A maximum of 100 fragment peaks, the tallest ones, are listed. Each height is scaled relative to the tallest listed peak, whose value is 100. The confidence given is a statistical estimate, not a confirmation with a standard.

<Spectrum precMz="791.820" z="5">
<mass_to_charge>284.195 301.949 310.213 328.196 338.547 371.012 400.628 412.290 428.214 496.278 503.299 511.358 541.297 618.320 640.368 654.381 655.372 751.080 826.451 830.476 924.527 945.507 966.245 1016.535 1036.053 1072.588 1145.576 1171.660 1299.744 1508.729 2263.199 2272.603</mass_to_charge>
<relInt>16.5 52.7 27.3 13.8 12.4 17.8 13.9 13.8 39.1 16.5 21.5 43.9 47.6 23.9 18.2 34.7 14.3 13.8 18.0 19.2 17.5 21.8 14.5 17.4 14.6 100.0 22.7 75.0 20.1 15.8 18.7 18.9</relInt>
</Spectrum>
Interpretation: IADQLIVGGGIANTFIAAQGHDVGKSLYEADLVDEAKR
Confidence in the match: fairly confident, 90%
Close rivals: none found
PTMs: none; Cleavages seen: 10 of 37; Residues the ladder does not order: I1-Q4, V7-G10, I11-Y28, L32-V33, E35-R38
Fragment ions: 541.297 = b5, 428.214 = b4, 654.381 = b6, 618.320 = y5, 1145.576 = y10, 945.507 = y8, 503.299 = y4, 830.476 = y7, 924.527 = b10, 1016.535 = y9

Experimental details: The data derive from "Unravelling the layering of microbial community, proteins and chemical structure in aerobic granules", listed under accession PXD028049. Protein cleavage by trypsin. Instrument | Q Exactive HF.